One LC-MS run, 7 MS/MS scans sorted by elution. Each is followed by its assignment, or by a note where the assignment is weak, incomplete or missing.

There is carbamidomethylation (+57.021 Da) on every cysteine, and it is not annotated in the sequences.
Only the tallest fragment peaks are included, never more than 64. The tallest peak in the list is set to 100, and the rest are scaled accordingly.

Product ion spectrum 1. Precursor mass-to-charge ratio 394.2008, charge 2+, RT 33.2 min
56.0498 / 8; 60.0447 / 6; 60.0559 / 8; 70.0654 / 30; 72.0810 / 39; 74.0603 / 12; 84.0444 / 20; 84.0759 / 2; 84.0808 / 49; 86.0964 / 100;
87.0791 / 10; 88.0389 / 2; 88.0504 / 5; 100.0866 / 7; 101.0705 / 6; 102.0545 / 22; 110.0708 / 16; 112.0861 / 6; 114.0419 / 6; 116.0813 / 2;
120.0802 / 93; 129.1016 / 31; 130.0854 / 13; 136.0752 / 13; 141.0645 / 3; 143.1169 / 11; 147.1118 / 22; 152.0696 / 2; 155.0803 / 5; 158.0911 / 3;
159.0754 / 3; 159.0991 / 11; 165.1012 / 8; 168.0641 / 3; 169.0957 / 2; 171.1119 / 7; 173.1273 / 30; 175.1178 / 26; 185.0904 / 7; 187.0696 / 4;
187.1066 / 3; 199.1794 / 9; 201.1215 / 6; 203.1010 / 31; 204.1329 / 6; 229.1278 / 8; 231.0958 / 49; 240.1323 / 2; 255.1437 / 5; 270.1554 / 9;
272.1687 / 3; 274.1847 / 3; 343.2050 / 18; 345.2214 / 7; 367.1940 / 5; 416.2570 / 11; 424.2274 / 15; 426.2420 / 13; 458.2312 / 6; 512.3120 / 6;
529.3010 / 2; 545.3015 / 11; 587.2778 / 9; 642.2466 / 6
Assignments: [(175.1178, "y1 +R"), (343.2050, "y3 +PA"), (458.2312, "y4 +D"), (587.2778, "y5 +E"), (201.1215, "b2 +IS"), (158.0911, "y1-NH3"), (229.1278, "y2-NH3"), (173.1273, "a2"), (60.0447, "imm S"), (70.0654, "imm P"), (84.0444, "imm E-H2O"), (86.0964, "imm L/I"), (88.0389, "imm D"), (102.0545, "imm E"), (112.0861, "imm R-NH3")]
Ranked matches:
1) ISEDPAR: 35%
2) SIEDPAR: 25%
Another sequence also explains some of the peaks.

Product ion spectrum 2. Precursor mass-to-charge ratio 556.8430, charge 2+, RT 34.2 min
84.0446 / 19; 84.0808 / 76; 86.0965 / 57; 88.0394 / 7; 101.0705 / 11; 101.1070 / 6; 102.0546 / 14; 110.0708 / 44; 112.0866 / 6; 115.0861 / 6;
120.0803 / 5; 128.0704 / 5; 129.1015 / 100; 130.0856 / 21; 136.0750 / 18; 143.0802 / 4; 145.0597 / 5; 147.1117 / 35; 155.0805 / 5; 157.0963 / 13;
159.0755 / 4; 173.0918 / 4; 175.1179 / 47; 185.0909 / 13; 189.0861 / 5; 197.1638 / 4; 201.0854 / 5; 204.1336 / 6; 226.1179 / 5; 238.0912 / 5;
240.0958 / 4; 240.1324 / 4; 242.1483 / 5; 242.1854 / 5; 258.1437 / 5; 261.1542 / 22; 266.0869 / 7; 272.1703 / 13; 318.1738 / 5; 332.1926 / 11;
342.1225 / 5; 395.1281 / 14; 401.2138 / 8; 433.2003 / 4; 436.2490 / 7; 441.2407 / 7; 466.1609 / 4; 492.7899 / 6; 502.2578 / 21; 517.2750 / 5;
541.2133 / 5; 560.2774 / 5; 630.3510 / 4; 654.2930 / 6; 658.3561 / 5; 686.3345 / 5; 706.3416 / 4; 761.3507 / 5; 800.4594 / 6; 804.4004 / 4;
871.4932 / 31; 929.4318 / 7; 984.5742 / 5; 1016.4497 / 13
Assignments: [(175.1179, "y1 +R"), (502.2578, "y4 +PTE"), (630.3510, "y5 +K"), (800.4594, "y7 +GL"), (871.4932, "y8 +A"), (436.2490, "y8++"), (984.5742, "y9 +L"), (492.7899, "y9++"), (242.1854, "b2 +KL"), (101.1070, "a1"), (242.1483, "int LAG"), (84.0446, "imm E-H2O"), (84.0808, "imm K-NH3"), (86.0965, "imm L/I"), (102.0546, "imm E"), (112.0866, "imm R-NH3")]
Ranked matches:
1) KLAGLKPTER: 99%
Modifications: none; Calculated monoisotopic mass: 1111.6713 Da; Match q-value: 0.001; Stretches of unproven order: G4-L5, P7-E9

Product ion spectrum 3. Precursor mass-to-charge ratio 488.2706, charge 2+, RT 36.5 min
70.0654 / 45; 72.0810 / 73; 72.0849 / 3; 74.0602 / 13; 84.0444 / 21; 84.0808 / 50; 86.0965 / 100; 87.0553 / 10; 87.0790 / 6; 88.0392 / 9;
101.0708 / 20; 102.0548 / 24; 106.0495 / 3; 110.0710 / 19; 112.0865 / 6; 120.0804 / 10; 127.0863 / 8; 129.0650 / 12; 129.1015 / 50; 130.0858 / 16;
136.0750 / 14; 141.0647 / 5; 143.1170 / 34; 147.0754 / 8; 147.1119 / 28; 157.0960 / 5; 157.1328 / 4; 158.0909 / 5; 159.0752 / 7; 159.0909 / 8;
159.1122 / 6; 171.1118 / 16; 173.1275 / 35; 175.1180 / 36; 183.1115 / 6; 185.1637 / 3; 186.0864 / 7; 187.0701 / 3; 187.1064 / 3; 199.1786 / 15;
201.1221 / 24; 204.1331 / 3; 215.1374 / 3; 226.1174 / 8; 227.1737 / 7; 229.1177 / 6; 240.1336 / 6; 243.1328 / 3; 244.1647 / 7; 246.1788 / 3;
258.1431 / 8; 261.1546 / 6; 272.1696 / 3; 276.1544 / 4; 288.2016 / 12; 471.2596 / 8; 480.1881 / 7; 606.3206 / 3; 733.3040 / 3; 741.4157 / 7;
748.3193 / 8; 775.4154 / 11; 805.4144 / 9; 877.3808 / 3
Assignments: [(147.1119, "y1 +K"), (276.1544, "y2 +E"), (775.4154, "y6"), (201.1221, "b2 +SL"), (129.1015, "y1-H2O"), (130.0858, "y1-NH3"), (258.1431, "y2-H2O"), (183.1115, "b2-H2O"), (173.1275, "a2"), (84.0444, "imm E-H2O"), (84.0808, "imm K-NH3"), (86.0965, "imm L/I"), (102.0548, "imm E")]
Ranked matches:
1) SLKEEIEK: 55%
2) SLEIKEEK: 5%
Another sequence also explains some of the peaks.

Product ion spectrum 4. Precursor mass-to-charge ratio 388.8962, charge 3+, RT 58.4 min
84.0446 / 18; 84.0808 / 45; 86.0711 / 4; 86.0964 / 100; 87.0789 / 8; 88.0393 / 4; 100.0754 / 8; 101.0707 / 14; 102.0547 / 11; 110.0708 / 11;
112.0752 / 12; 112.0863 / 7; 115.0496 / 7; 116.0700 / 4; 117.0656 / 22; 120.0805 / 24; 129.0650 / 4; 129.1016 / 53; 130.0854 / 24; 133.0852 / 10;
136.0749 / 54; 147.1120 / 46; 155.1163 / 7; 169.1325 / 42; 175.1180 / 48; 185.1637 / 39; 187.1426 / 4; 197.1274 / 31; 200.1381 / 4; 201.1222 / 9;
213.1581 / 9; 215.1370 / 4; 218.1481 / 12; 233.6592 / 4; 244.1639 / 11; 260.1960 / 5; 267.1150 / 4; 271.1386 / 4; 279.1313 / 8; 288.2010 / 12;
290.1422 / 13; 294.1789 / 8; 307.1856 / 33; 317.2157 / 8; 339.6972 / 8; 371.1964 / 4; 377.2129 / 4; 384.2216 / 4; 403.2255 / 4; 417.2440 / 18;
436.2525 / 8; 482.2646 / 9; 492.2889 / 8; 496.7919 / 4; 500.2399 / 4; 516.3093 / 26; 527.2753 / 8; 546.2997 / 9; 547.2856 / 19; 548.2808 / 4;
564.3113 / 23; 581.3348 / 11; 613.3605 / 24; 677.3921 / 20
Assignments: [(147.1120, "y1 +K"), (436.2525, "y8++"), (197.1274, "b2 +VP"), (294.1789, "b3 +P"), (129.1016, "y1-H2O"), (130.0854, "y1-NH3"), (169.1325, "a2"), (84.0808, "imm K-NH3"), (120.0805, "imm F")]
Ranked matches:
1) VPPVPPNVAFK: 80%

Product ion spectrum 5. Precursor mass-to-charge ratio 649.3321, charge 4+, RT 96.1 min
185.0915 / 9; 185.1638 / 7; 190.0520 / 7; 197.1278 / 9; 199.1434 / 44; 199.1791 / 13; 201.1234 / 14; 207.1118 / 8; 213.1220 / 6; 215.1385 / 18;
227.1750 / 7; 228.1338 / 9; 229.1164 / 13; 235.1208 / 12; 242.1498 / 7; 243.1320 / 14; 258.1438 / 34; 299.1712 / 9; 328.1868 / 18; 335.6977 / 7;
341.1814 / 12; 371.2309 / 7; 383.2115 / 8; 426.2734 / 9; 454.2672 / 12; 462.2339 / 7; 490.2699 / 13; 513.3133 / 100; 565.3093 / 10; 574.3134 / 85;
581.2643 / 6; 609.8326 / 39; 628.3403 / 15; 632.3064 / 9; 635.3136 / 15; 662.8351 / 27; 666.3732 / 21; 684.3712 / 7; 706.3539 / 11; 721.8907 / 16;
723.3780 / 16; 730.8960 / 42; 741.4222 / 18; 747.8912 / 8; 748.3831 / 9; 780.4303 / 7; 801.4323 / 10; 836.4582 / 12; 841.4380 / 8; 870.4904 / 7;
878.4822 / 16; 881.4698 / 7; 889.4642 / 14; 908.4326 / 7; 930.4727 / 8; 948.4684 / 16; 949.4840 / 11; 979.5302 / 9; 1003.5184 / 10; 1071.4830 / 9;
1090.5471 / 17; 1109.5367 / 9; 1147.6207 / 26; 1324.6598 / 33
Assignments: [(299.1712, "y5++"), (684.3712, "y6 +S"), (1003.5184, "y9 +GYV"), (1090.5471, "y10 +S"), (1324.6598, "y12 +PH"), (662.8351, "y12++"), (747.8912, "y14++ +GI"), (889.4642, "y17++ +PSV"), (258.1438, "b3 +SAV"), (371.2309, "b4 +L"), (383.2115, "y7-H2O++")]
Ranked matches:
1) SAVLQTGCPSVGIPHSGYVSAHLEK: 90%
Modifications: only the fixed ones; Calculated monoisotopic mass: 2593.2959 Da; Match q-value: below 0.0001; Stretches of unproven order: S1-V3, Q5-C8, P9-V11, G12-I13, P14-H15, G17-V19, A21-K25

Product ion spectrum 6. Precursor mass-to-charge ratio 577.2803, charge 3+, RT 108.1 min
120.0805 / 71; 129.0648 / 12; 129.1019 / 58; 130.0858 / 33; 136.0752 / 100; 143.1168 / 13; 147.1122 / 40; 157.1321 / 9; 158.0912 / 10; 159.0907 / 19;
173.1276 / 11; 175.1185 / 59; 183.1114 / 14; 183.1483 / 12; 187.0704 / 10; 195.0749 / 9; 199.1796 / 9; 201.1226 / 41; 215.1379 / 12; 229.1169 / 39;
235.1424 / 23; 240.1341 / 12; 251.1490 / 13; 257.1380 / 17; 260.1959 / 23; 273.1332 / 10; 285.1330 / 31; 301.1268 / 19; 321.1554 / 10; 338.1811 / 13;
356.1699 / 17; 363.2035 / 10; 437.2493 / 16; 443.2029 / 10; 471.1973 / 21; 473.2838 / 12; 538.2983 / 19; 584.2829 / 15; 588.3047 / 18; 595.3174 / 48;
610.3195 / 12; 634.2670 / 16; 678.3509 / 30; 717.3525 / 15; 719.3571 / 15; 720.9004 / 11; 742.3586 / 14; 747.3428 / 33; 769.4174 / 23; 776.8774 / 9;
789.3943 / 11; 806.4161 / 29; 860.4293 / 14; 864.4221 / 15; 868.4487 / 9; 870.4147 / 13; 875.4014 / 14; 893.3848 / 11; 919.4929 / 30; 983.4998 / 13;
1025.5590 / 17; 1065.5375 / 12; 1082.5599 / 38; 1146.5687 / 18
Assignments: [(175.1185, "y1 +R"), (338.1811, "y2 +Y"), (437.2493, "y3 +V"), (538.2983, "y4 +T"), (595.3174, "y5 +G"), (742.3586, "y6 +M[+15.9949]"), (870.4147, "y7 +Q"), (983.4998, "y8 +I"), (1146.5687, "y9 +Y"), (229.1169, "b2 +ID"), (584.2829, "b5 +AFH"), (747.3428, "b6 +Y"), (860.4293, "b7 +I"), (158.0912, "y1-NH3"), (321.1554, "y2-NH3"), (806.4161, "y7-CH4SO"), (919.4929, "y8-CH4SO"), (1082.5599, "y9-CH4SO"), (201.1226, "a2"), (187.0704, "int DA"), (257.1380, "int FH-CO"), (273.1332, "int HY-CO"), (285.1330, "int FH"), (301.1268, "int HY"), (356.1699, "int AFH"), (471.1973, "int DAFH"), (120.0805, "imm F"), (136.0752, "imm Y")]
Ranked matches:
1) IDAFHYIQM[+15.9949]GTVYR: 90%
Modifications: oxidation on M9; Calculated monoisotopic mass: 1728.8294 Da; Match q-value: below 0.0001; Stretches of unproven order: I1-D2, A3-H5

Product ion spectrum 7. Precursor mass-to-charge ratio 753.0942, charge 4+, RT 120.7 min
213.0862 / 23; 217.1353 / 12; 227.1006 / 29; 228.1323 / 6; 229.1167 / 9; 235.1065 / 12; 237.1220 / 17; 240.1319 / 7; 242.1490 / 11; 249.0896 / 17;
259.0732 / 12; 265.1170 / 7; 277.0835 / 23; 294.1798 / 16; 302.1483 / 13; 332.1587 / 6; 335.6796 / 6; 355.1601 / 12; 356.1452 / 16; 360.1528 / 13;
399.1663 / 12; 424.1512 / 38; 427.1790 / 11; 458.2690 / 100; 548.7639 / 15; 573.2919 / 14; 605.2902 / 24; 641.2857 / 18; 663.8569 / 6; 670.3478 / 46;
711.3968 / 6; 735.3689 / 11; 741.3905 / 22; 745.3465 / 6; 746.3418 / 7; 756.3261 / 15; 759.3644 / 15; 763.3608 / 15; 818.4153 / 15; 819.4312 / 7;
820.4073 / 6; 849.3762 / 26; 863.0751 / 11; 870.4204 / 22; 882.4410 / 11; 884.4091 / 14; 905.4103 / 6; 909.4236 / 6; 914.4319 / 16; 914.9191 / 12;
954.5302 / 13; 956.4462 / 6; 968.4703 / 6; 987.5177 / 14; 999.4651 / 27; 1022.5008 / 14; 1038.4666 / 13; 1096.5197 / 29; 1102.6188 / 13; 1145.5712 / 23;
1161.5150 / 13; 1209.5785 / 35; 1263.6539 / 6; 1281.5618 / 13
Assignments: [(294.1798, "y2 +FK"), (756.3261, "y6"), (884.4091, "y7 +K"), (1209.5785, "y10 +PLD"), (605.2902, "y10++"), (914.4319, "y16++"), (277.0835, "b2 +M[+15.9949]E"), (424.1512, "b3 +F"), (1145.5712, "y10-CH4SO"), (573.2919, "y10-CH4SO++"), (905.4103, "y16-H2O++"), (213.0862, "b2-CH4SO"), (259.0732, "b2-H2O"), (360.1528, "b3-CH4SO"), (249.0896, "a2"), (332.1587, "int FPS"), (355.1601, "int PEQ"), (759.3644, "int PEQEKF")]
Ranked matches:
1) M[+15.9949]EFPEQEKFPSSFAEPLDKGEM[+15.9949]EFK: 90%
Modifications: oxidation on M1 and oxidation on M22; Calculated monoisotopic mass: 3008.3460 Da; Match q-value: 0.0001; Stretches of unproven order: M1-E2, P4-F9, P10-E15, P16-D18, G20-E23, F24-K25

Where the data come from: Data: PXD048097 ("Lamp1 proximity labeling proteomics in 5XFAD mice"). Species of origin: Mus musculus. Experimental condition: treatment: proximity labeling with Lamp1 bait. Digestion: trypsin. Spectra were recorded on Q Exactive using HCD fragmentation.